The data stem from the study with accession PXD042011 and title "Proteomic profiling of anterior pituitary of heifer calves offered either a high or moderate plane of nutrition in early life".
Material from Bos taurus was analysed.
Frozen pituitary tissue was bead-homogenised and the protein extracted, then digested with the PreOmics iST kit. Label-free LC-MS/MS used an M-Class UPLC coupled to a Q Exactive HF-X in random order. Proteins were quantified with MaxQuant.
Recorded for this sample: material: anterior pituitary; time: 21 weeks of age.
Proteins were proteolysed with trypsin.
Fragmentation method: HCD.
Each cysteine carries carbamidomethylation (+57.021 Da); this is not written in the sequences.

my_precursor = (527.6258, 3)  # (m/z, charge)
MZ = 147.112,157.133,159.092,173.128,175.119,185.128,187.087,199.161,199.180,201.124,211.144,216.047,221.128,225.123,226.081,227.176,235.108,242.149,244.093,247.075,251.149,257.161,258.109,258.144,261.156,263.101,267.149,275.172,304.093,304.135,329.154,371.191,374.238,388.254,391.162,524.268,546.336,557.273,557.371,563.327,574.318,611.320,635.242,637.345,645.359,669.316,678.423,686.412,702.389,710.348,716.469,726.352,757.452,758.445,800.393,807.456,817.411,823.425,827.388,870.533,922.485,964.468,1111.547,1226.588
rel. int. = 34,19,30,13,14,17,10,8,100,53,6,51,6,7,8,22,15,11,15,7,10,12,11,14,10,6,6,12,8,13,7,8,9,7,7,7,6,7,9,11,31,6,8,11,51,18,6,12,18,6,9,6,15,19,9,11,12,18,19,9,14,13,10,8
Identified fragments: 147.112 -> y1, 159.092 -> W immonium, 199.180 -> a2, 227.176 -> b2, 242.149 -> internal LAG, 257.161 -> y2-H2O, 258.109 -> internal AGE, 258.144 -> y2-NH3, 275.172 -> y2, 371.191 -> internal EIQ, 388.254 -> y3, 524.268 -> b4, 574.318 -> y5, 637.345 -> b5, 645.359 -> y6, 758.445 -> y7, 823.425 -> b6
Peptide call: ILHCLWLAGEIQK (99%)
Mods: only the fixed ones
Molecular formula: C73H117N19O18S
Calculated mass: 1579.8545 Da
Matched intensity: 41%
Cleavages seen: 9 of 12
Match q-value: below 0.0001
Protein: Biliverdin reductase A (BLVRA, A0AAA9T1Q1)
Location: 302-314